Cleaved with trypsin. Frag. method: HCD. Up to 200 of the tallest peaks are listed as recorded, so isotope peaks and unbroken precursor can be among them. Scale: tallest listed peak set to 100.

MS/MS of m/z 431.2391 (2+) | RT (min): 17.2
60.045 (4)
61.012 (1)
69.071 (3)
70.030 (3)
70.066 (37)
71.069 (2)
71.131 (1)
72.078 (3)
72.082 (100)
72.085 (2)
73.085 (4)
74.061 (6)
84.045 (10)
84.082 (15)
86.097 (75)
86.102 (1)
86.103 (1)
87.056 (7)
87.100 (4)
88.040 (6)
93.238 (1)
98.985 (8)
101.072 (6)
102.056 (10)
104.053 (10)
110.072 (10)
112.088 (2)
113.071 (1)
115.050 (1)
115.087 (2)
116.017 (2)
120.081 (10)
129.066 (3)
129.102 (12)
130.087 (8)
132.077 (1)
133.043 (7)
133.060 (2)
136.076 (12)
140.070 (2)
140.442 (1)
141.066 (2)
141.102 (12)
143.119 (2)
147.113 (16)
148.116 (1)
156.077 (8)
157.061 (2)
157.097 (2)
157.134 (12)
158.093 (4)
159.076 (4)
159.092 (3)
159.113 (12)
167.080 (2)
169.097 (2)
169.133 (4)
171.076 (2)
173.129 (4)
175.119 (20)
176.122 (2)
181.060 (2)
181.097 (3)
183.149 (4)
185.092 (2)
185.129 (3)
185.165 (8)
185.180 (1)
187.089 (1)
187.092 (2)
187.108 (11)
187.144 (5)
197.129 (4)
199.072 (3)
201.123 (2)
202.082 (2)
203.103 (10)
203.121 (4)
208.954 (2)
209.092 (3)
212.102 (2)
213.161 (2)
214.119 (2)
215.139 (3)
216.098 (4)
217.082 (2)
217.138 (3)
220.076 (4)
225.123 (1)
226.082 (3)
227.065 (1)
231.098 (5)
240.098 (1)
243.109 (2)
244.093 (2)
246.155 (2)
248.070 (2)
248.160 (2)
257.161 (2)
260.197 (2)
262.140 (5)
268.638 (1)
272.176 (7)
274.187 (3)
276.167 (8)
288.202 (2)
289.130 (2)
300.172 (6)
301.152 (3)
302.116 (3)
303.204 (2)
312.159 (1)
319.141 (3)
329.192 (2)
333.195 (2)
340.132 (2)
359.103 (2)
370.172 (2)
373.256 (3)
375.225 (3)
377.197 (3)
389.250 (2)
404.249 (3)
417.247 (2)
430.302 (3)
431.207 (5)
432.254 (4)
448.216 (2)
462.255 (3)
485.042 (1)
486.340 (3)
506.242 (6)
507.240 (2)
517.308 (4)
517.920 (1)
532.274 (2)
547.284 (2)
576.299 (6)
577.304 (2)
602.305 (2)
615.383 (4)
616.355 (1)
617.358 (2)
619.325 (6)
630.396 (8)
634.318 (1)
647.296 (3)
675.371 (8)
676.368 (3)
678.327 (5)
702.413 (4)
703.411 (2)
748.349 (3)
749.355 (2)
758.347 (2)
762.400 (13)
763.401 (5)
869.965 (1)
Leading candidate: VSVNSLDK
How sure: 0.99
Modifications: none
Molecular formula: C36H64N10O14
Calculated mass: 860.4603 Da
Precursor mass error: +3.8 ppm
Share of listed intensity explained: 39%
Bond coverage: 7 of 7
Precursor neutral mass: 860.464 Da
Order not fixed by the main ion series: none
Labelled peaks: 72.082 [imm. V], 86.097 [imm. L/I], 147.113 [y1+], 84.082 [imm. K-NH3], 762.400 [y7+], 159.113 [a2+], 129.102 [y1-H2O+], 187.108 [b2+], 675.371 [y6+], 130.087 [y1-NH3+], 87.056 [imm. N], 576.299 [y5+], 88.040 [imm. D], 262.140 [y2+], 763.401 [y7+ M+1], 60.045 [imm. S], 73.085 [imm. V M+1], 375.225 [y3+], 462.255 [y4+], 676.368 [y6+ M+1], 301.152 [internal SVN], 577.304 [y5+ M+1], 169.097 [b2-H2O+], 148.116 [y1+ M+1]